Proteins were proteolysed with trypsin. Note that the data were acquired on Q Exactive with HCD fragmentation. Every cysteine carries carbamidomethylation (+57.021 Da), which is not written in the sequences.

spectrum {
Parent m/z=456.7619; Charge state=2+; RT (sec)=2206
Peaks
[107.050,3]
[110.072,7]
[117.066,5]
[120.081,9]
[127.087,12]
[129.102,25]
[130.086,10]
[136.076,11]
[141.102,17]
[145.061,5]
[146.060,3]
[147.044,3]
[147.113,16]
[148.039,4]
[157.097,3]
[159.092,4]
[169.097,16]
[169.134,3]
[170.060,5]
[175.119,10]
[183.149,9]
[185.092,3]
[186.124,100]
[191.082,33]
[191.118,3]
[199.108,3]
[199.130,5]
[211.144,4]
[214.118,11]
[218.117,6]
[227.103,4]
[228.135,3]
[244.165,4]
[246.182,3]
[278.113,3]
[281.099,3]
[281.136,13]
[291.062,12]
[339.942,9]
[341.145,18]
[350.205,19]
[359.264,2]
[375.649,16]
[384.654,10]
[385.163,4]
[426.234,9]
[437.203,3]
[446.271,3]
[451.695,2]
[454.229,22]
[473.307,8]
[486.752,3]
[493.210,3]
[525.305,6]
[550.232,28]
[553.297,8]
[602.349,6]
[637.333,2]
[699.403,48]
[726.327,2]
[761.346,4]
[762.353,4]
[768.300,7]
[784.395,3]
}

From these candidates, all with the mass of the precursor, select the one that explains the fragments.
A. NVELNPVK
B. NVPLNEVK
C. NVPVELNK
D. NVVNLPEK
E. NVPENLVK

Answer E: NVPENLVK.

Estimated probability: 99%
Interpreted peaks: 186.124 -> a2, 699.403 -> y6, 129.102 -> y1-H2O, 454.229 -> internal PENL, 350.205 -> y6++, 341.145 -> internal PEN, 147.113 -> y1, 214.118 -> b2, 130.086 -> y1-NH3, 553.297 -> internal PENLV, 473.307 -> y4, 602.349 -> y5, 246.182 -> y2, 359.264 -> y3